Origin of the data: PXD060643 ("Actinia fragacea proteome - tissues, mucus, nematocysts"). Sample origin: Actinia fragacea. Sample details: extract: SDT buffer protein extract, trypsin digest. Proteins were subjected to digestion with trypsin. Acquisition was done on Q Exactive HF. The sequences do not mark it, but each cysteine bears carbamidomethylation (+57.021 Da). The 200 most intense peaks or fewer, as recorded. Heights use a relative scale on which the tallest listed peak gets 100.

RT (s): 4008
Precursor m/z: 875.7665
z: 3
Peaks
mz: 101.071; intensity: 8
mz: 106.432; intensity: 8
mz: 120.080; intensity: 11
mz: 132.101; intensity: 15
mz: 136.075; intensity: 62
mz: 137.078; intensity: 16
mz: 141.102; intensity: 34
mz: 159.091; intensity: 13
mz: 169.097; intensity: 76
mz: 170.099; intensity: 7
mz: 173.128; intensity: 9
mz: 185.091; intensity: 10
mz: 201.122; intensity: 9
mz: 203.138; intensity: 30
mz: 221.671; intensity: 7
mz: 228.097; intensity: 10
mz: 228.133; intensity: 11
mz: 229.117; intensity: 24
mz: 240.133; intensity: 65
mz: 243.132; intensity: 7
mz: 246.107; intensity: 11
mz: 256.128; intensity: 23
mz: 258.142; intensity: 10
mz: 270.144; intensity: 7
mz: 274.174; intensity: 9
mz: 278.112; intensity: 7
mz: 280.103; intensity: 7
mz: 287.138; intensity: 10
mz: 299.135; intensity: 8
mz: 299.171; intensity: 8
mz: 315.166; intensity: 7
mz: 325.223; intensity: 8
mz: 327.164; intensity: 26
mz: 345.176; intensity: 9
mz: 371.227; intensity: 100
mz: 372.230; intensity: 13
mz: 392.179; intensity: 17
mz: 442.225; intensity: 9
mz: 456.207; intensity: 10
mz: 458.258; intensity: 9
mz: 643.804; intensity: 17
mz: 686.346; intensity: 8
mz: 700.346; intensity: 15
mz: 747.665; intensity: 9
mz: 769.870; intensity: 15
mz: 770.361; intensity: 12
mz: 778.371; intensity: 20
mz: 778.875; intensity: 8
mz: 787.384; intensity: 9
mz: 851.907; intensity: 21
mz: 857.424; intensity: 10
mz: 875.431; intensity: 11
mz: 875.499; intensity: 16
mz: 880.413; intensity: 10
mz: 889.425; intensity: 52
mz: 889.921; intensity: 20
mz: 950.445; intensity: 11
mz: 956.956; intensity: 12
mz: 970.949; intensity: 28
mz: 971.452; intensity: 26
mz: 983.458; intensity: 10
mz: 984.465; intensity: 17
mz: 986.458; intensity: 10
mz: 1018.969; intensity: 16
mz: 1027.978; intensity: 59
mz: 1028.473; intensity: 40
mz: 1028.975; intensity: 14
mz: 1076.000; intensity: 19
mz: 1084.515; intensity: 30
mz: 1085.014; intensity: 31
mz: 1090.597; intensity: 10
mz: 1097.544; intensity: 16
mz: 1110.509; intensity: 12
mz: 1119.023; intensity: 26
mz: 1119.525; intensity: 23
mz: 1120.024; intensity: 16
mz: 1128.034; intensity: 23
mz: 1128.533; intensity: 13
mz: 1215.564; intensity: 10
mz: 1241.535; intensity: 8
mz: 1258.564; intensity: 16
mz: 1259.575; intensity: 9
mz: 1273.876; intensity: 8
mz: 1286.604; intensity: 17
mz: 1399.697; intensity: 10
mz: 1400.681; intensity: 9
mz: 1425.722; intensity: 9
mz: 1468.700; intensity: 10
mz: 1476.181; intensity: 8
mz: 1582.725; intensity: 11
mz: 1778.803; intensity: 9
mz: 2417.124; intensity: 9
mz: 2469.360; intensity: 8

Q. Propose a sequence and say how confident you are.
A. SGTVEPHELHQALSSFGYNLSPAAL
Assignment confidence: confident, 99%

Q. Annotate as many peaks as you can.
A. y4 371.227, internal PA 169.097, internal PAA 240.133, immonium Y 136.075, b19++ 1027.978, b17++ 889.425, b19++ isotope 1028.473, internal PA-CO 141.102, b20++ isotope 1085.014, y2 203.138, b20++ 1084.515, b18++ 970.949, b18++ isotope 971.452, b21-H2O++ 1119.023, b4-H2O 327.164, internal VE 229.117, b21-H2O++ isotope 1119.525, internal SPA 256.128, b21++ 1128.034, b16-H2O++ 851.907, b17++ isotope 889.921, b15-H2O++ 778.371, b20-NH3++ 1076.000, b12++ 643.804, b12 1286.604, b19-H2O++ 1018.969, immonium Y isotope 137.078, b21-H2O++ 2nd isotope 1120.024, y1 132.101, b13++ 700.346, b19++ 2nd isotope 1028.975, y4 isotope 372.230, b21++ isotope 1128.533, b9 950.445, internal NL 228.133, immonium F 120.080, b3 246.107, internal SP 185.091, b3-H2O 228.097, b17-H2O++ 880.413, b11 1215.564, b13 1399.697, internal GTV 258.142, b14-H2O 1468.700, b5-H2O 456.207, y3 274.174, internal TV-CO 173.128, y5 458.258, b15++ 787.384, internal TV 201.122, b4 345.176, b15-H2O++ isotope 778.875, immonium Q 101.071, internal EL 243.132, internal PA isotope 170.099, internal YN 278.112, internal NLS 315.166